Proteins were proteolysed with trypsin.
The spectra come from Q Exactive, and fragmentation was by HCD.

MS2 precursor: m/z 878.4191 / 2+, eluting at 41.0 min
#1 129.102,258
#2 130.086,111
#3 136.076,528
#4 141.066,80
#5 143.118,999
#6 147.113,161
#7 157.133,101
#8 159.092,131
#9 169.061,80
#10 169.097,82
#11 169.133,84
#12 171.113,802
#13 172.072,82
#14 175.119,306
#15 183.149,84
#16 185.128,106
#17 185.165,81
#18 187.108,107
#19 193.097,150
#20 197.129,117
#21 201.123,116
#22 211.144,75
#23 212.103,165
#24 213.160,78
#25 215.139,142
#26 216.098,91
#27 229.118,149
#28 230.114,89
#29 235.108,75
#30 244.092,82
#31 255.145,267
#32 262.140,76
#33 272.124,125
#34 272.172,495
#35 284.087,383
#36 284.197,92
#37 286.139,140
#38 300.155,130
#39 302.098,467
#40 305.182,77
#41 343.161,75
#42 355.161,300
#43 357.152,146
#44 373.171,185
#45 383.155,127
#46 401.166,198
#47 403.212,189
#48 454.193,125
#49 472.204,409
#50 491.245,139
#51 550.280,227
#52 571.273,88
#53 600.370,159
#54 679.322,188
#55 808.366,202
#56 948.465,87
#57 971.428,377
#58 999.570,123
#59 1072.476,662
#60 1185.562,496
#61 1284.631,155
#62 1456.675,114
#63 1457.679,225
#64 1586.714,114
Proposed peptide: AVEGDVLTYEEFMPR, confident, 99%
Elemental formula: C78H118N18O26S; Precursor neutral mass: 1754.824 Da; Order not shown by the fragments: A1-V2, G4-D5
Annotation: imm. Y 136.076, a2 143.118, b2 171.113, y1 175.119, int VL-CO 185.165, int LT-H2O 197.129, int VE-CO 201.123, int VL 213.160, int LT 215.139, int VE 229.118, y2-NH3 255.145, int GDV 272.124, y2 272.172, int EGD-H2O 284.087, int VEG 286.139, b3 300.155, int EGD 302.098, int VEGD 401.166, y3 403.212, b5-H2O 454.193, b5 472.204, y4 550.280, b6 571.273, y5 679.322, y6 808.366, b9 948.465, y7 971.428, y8 1072.476, y9 1185.562, y10 1284.631, y12 1456.675